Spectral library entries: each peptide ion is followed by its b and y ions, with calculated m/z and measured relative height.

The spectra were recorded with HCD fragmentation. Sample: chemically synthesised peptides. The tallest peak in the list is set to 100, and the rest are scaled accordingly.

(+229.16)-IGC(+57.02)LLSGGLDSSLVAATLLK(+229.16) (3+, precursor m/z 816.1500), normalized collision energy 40
1389.724, 6.00 = b12 | 1215.661, 15.00 = b10 | 1100.634, 14.00 = b9 | 987.549, 58.98 = b8 | 944.634, 10.00 = y7 | 930.528, 10.00 = b7 | 873.507, 28.00 = b6 | 845.566, 23.00 = y6 | 787.472, 18.99 = y14(2+) | 786.474, 72.02 = b5 |
774.529, 17.00 = y5 | 703.492, 26.00 = y4 | 673.390, 45.00 = b4 | 602.444, 26.00 = y3 | 560.306, 20.00 = b3 | 489.360, 89.01 = y2 | 376.276, 100.00 = y1 | 343.254, 14.00 = b1

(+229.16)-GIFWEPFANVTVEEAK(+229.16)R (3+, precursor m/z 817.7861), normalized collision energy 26
1589.885, 2.00 = y12 | 1390.736, 3.00 = b10 | 1274.727, 4.00 = y9 | 1177.624, 4.00 = b8 | 1139.120, 18.99 = b16(2+) | 1106.587, 5.00 = b7 | 1083.083, 4.00 = y16(2+) | 1061.615, 15.00 = y7 | 1026.541, 31.01 = y15(2+) | 960.568, 8.00 = y6 |
953.007, 22.00 = y14(2+) | 862.466, 75.98 = b5 | 861.499, 12.00 = y5 | 859.967, 26.00 = y13(2+) | 795.446, 100.00 = y12(2+) | 733.423, 17.00 = b4 | 732.457, 5.00 = y4 | 673.385, 7.00 = y10(2+) | 637.867, 6.00 = y9(2+) | 603.414, 3.00 = y3 |
547.344, 22.00 = b3 | 531.311, 10.00 = y7(2+) | 400.276, 36.01 = b2 | 366.732, 27.00 = y4(2+) | 302.211, 30.00 = y3(2+) | 287.192, 9.00 = b1 | 175.119, 22.00 = y1

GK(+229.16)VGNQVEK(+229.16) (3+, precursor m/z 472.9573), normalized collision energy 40
813.478, 2.00 = b6 | 732.445, 4.00 = y4 | 685.419, 11.00 = b5 | 604.387, 35.01 = y3 | 571.377, 22.00 = b4 | 514.355, 18.01 = b3 | 505.318, 100.00 = y2 | 415.287, 66.02 = b2 | 376.276, 58.98 = y1 | 343.213, 1.00 = b5(2+) |
286.192, 1.00 = b4(2+)

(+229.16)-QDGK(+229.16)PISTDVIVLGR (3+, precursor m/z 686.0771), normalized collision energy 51
1169.689, 7.00 = y11 | 1072.636, 2.00 = y10 | 959.552, 5.00 = y9 | 941.556, 2.00 = b14(2+) | 887.535, 3.00 = b4 | 872.520, 3.00 = y8 | 771.472, 5.00 = y7 | 700.893, 52.00 = b9(2+) | 656.445, 47.00 = y6 | 643.379, 3.00 = b8(2+) |
592.856, 5.00 = b7(2+) | 557.377, 11.00 = y5 | 549.340, 12.00 = b6(2+) | 530.277, 25.00 = b3 | 492.798, 7.00 = b5(2+) | 473.256, 85.01 = b2 | 444.271, 56.98 = b4(2+) | 358.229, 46.00 = b1 | 345.224, 24.00 = y3 | 232.140, 33.01 = y2 |
175.119, 100.00 = y1

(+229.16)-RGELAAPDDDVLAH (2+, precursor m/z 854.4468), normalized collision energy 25
1552.817, 38.99 = b13 | 1481.780, 17.00 = b12 | 1368.696, 10.00 = b11 | 1269.627, 18.99 = b10 | 1154.600, 15.00 = b9 | 1136.558, 3.00 = y11 | 1039.573, 17.00 = b8 | 952.437, 3.00 = y9 | 881.400, 16.00 = y8 | 827.494, 18.99 = b6 |
776.912, 87.01 = b13(2+) | 756.457, 9.00 = b5 | 741.393, 56.01 = b12(2+) | 684.852, 33.01 = b11(2+) | 669.320, 15.00 = y6 | 635.317, 34.01 = b10(2+) | 577.804, 6.00 = b9(2+) | 572.335, 4.00 = b3 | 554.293, 17.00 = y5 | 520.290, 5.00 = b8(2+) |
439.266, 16.00 = y4 | 386.271, 4.00 = b1 | 340.198, 17.00 = y3 | 227.114, 43.99 = y2 | 156.077, 100.00 = y1

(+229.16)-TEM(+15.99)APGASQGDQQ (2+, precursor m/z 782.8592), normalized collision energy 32
1418.642, 7.00 = b12 | 1290.583, 24.00 = b11 | 1175.556, 12.00 = b10 | 1118.535, 30.00 = b9 | 990.476, 30.00 = b8 | 958.422, 4.00 = y10 | 903.444, 64.99 = b7 | 887.385, 25.00 = y9 | 832.407, 20.00 = b6 | 733.311, 2.00 = y7 |
678.333, 100.00 = b4 | 662.274, 10.00 = y6 | 607.296, 27.00 = b3 | 575.242, 6.00 = y5 | 460.260, 11.00 = b2 | 447.183, 8.00 = y4 | 390.162, 5.00 = y3 | 331.218, 4.00 = b1 | 275.135, 18.99 = y2 | 147.076, 29.00 = y1